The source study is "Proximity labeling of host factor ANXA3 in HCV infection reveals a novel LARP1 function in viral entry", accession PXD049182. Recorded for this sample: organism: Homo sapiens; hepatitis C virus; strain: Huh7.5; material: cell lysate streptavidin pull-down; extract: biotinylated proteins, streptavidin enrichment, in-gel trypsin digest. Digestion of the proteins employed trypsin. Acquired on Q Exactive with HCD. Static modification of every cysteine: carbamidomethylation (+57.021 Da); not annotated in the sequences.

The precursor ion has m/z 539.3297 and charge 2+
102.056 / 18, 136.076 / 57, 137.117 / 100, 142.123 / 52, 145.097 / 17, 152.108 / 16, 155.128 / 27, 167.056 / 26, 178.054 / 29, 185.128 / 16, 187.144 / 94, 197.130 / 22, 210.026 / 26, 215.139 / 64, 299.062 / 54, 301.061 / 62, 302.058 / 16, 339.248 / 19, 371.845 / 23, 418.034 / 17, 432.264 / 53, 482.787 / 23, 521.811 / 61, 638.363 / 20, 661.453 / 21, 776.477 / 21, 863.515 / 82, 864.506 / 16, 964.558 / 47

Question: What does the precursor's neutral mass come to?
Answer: 1076.645 Da, found by subtracting 1.00728 from the m/z and multiplying the difference by 2.

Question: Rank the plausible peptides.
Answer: {"LTSDSVK[+8.0142]LAK[+8.0142]": "confident, 99%"}

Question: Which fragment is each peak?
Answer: 137.12 y1-H2O | 155.13 y1 | 185.13 LA internal | 187.14 a2 | 197.13 b2-H2O | 215.14 b2 | 339.25 y3 | 432.26 y8²⁺ | 482.79 y9²⁺ | 661.45 y6 | 776.48 y7 | 863.52 y8 | 964.56 y9

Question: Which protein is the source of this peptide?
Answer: Pyruvate carboxylase, mitochondrial (PC, P11498, Homo sapiens), residues 291 to 300.

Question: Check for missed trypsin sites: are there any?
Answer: None present.